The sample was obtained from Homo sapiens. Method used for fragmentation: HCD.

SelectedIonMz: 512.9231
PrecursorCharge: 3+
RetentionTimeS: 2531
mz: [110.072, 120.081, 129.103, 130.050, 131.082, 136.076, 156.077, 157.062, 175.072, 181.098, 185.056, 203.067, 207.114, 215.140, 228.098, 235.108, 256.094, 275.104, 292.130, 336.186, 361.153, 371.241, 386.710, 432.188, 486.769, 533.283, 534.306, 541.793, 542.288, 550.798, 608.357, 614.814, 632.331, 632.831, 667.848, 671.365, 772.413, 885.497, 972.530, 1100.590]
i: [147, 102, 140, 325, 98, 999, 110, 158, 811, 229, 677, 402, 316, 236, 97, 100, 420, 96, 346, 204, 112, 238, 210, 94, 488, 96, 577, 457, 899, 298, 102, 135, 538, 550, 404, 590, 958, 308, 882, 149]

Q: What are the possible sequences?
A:
1) DSAYQSITHYRPV (confidence 99%)

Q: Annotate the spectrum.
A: 136.076 is imm. Y | 772.413 is y(6) | 542.288 is y(9)-NH3++ | 972.530 is y(8) | 175.072 is a(2) | 185.056 is b(2)-H2O | 671.365 is y(5) | 534.306 is y(4) | 632.831 is y(10)++ isotope | 632.331 is y(10)++ | 486.769 is y(8)++ | 541.793 is y(9)-H2O++ | 256.094 is b(3)-H2O | 667.848 is y(11)++ | 203.067 is b(2) | 292.130 is internal-YQ | 207.114 is internal-AY-CO | 885.497 is y(7) | 550.798 is y(9)++ | 371.241 is y(3) | 215.140 is y(2) | 386.710 is y(6)++ | 336.186 is y(5)++ | 1100.590 is y(9) | 110.072 is imm. H | 235.108 is internal-AY

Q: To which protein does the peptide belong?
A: Emerin (EMD, P50402), residues 158 to 170.

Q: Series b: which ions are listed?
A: b2.

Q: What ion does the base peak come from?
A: The peak at m/z 136.076 is imm. Y: the immonium ion of tyrosine.

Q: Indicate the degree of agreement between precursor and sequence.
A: The error is +6.9 ppm, given a calculated m/z of 512.9196.